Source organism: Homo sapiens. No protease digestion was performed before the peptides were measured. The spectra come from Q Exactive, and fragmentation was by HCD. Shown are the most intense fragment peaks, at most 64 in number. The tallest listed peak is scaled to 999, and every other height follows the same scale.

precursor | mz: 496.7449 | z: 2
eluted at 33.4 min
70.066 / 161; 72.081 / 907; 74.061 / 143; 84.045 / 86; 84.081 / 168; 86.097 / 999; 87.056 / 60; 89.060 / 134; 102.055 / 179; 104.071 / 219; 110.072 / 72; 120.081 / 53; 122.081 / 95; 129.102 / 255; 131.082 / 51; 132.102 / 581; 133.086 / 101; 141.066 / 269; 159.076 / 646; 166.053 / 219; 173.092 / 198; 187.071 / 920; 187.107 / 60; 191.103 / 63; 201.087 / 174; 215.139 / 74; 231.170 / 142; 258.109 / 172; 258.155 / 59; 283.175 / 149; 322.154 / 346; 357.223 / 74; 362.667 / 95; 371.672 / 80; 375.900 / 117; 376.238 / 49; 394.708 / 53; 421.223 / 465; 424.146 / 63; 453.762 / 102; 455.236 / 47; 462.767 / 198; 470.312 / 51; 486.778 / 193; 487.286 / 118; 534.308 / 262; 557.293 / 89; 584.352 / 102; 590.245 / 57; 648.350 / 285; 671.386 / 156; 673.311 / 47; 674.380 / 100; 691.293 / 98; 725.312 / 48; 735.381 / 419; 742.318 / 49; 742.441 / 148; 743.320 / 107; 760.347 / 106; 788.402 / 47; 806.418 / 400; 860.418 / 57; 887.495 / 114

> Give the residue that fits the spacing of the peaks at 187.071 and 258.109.
Delta = 71.038; match: alanine (A) (residue mass 71.037).

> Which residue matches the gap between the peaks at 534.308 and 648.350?
A residue mass of 114.043, that of asparagine (N), matches the observed gap of 114.042.

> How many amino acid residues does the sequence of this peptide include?
Number of residues: 9.

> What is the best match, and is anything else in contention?
GEASNLVRM(+15.99)
Confidence: almost certain, 99%

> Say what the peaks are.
{"y1": 166.053, "y2": 322.154, "y3": 421.223, "y4": 534.308, "y5": 648.350, "y6": 735.381, "y7": 806.418, "b2": 187.071, "b3": 258.109, "y2-CH4SO": 258.155, "y3-CH4SO": 357.223, "y4-CH4SO": 470.312, "y5-CH4SO": 584.352, "y6-CH4SO": 671.386, "y7-H2O": 788.402, "y7-H2O 2+": 394.708, "a2": 159.076, "internal EA-CO": 173.092, "internal EA": 201.087, "V immonium": 72.081, "E-H2O immonium": 84.045, "L/I immonium": 86.097, "N immonium": 87.056, "E immonium": 102.055}

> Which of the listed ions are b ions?
b2 and b3.

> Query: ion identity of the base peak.
What appears at m/z 86.097 is L/I immonium, namely the immonium ion of leucine or isoleucine.